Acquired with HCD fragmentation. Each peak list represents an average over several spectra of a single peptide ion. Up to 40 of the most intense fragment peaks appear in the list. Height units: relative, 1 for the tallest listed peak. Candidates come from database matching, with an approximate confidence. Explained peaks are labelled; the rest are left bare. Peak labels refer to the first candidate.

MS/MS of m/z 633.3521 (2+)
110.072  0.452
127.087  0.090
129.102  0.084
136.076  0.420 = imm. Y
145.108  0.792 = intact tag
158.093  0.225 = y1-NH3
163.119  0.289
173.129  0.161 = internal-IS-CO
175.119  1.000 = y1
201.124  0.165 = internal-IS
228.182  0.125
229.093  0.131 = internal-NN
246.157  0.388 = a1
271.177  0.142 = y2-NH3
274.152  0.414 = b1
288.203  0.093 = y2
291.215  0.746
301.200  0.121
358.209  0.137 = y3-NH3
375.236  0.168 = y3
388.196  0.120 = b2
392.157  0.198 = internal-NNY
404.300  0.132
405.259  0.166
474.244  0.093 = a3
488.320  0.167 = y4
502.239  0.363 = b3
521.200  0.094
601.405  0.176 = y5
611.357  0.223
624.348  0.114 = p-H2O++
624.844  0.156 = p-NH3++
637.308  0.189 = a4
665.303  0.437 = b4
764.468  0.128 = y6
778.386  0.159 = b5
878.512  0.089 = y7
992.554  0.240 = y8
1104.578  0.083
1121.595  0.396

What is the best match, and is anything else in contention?
[iTRAQ4plex]-ENNYIISLR
Estimated probability: 99%
Other candidates: -

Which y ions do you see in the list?
y1, y2, y3, y4, y5, y6, y7 and y8.

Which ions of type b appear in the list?
b1, b2, b3, b4 and b5.